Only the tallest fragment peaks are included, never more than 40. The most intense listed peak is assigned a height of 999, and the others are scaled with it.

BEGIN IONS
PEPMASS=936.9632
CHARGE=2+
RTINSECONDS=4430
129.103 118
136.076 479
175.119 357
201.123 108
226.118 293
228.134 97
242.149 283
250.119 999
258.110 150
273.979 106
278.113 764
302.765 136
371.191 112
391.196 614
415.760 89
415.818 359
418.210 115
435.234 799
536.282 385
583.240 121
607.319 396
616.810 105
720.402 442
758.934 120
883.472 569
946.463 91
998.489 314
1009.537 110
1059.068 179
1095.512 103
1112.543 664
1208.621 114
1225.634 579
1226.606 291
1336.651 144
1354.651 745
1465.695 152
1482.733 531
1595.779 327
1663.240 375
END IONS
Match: NYLQELNDYLATPYR
ID confidence: 0.99
Modified residues: none; Chemical formula: C85H125N21O27; Theoretical neutral mass: 1871.9054 Da; Error: +3.5 ppm; Intensity explained: 79%; Backbone bonds with an ion: 12 of 14; Taxon: Drosophila melanogaster; Precursor neutral mass: 1871.912 Da
Assignments:
* 136.08 = imm(Y)
* 175.12 = y1+
* 228.13 = int. LN
* 242.15 = int. LQ
* 250.12 = a2+
* 258.11 = int. QE
* 278.11 = b2+
* 371.19 = int. LQE
* 391.20 = b3+
* 418.21 = y3-NH3+
* 435.23 = y3+
* 536.28 = y4+
* 607.32 = y5+
* 720.40 = y6+
* 883.47 = y7+
* 998.49 = y8+
* 1095.51 = y9-NH3+
* 1112.54 = y9+
* 1225.63 = y10+
* 1336.65 = y11-H2O+
* 1354.65 = y11+
* 1465.70 = y12-NH3+
* 1482.73 = y12+
* 1595.78 = y13+

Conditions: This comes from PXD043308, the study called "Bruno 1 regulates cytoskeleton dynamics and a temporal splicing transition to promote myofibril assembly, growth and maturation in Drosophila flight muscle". The sample material stems from Drosophila melanogaster. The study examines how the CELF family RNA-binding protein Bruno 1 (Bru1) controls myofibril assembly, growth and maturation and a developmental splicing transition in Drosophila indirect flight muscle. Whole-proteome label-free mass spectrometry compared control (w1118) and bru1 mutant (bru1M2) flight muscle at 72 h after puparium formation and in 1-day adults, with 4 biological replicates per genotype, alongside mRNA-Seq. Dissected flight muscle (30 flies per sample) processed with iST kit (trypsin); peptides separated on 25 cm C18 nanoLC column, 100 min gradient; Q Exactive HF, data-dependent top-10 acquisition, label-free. Experimental condition: material: flight muscle. Proteins were proteolysed with trypsin. Measured on Q Exactive HF (HCD).